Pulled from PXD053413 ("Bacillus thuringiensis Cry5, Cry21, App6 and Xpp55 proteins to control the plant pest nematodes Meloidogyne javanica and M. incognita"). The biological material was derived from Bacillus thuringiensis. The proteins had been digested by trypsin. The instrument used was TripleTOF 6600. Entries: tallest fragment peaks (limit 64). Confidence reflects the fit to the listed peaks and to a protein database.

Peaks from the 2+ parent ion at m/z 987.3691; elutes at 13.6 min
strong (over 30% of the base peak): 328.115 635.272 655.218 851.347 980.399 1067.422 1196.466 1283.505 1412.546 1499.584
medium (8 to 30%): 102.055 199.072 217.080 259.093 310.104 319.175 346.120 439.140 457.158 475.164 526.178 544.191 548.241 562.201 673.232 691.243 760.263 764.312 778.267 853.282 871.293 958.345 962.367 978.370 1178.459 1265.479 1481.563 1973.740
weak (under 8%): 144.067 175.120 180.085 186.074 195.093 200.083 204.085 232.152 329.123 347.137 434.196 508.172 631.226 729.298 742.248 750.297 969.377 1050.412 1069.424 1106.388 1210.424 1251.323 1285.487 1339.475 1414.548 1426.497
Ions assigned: y1 at 175.120, y3 at 319.175, y4 at 434.196, y5 at 548.241, y6 at 635.272, y7 at 764.312, y8 at 851.347, y9 at 980.399, y10 at 1067.422, y11 at 1196.466, y12 at 1283.505, y13 at 1412.546, y14 at 1499.584, y14 2+ at 750.297, b2 at 217.080, b3 at 346.120, b4 at 475.164, b5 at 562.201, b6 at 691.243, b7 at 778.267, b11 at 1210.424, b12 at 1339.475, b13 at 1426.497, y9-H2O at 962.367, y10-NH3 at 1050.412, y11-H2O at 1178.459, y12-H2O at 1265.479, y14-H2O at 1481.563, b2-H2O at 199.072, b3-H2O at 328.115, b4-H2O at 457.158, b5-H2O at 544.191, b6-H2O at 673.232, b7-H2O at 760.263, a1 at 102.055, p-H2O 2+ at 978.370, p at 1973.740, EE internal at 259.093
Peptide candidates:
1. ESEESESESESESNDSGR 99%
Modifications: none | Calculated mass: 1972.7254 Da | Error: -0.9 ppm | Share of listed intensity explained: 82% | Backbone bonds with an ion: 15 of 17 | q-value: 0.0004 | Measured neutral mass: 1972.724 Da